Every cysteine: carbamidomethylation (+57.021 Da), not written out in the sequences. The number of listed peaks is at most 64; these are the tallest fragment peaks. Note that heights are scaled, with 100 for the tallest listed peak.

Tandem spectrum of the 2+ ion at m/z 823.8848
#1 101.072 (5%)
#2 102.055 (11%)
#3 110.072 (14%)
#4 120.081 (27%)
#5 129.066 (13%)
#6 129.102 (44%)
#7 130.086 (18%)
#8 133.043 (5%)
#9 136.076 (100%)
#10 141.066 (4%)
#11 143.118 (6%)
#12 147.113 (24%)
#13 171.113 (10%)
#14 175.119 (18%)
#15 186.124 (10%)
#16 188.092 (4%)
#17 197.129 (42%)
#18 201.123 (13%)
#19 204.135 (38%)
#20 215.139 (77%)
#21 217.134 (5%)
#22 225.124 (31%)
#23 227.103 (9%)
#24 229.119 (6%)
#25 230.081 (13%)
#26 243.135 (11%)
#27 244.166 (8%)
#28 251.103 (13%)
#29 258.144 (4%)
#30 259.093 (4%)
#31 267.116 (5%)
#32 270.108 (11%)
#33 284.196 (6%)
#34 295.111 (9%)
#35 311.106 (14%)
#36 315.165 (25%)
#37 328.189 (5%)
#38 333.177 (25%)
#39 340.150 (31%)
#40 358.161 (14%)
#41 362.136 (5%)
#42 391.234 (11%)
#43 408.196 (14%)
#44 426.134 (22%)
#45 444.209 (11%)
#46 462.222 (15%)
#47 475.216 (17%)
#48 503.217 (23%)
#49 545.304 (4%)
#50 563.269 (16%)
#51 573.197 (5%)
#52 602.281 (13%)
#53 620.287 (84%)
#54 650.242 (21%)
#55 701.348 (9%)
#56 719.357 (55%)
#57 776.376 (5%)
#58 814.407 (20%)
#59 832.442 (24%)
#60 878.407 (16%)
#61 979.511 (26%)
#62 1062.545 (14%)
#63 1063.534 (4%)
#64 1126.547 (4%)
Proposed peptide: EIDYM(+15.99)FLVGTEEGK
Posterior probability: 0.99
Modifications: oxidation on M5; Matched intensity: 74%; Bond coverage: 12 of 13; Protein: Dynein axonemal intermediate chain 1 (DNAI1, Q9UI46); Protein positions: 507-520; Organism: Homo sapiens; Observed mass: 1645.755 Da
Peaks accounted for: 102.055 a1, 120.081 Imm-F, 129.102 y1-H2O, 130.086 y1-NH3, 136.076 Imm-Y, 147.113 y1, 186.124 y2-H2O, 201.123 internal-ID-CO, 204.135 y2, 215.139 a2, 225.124 b2-H2O, 229.119 internal-ID, 243.135 b2, 258.144 internal-VGT, 259.093 internal-EE, 267.116 internal-M(+15.99)F-CO, 295.111 internal-M(+15.99)F, 311.106 internal-YM(+15.99), 315.165 y3-H2O, 333.177 y3, 340.150 b3-H2O, 358.161 b3, 408.196 internal-M(+15.99)FL, 426.134 internal-DYM(+15.99), 444.209 y4-H2O, 462.222 y4, 503.217 b4-H2O, 563.269 y5, 602.281 y6-H2O, 620.287 y6, 701.348 y7-H2O, 719.357 y7, 832.442 y8, 979.511 y9, 1062.545 y10-CH4SO, 1126.547 y10

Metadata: Taxon: Homo sapiens. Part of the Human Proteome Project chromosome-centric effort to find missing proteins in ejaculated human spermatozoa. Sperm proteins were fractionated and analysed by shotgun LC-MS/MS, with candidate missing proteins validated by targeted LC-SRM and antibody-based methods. Recorded for this sample: material: ejaculated spermatozoa. Digested with trypsin. Ions fragmented via HCD.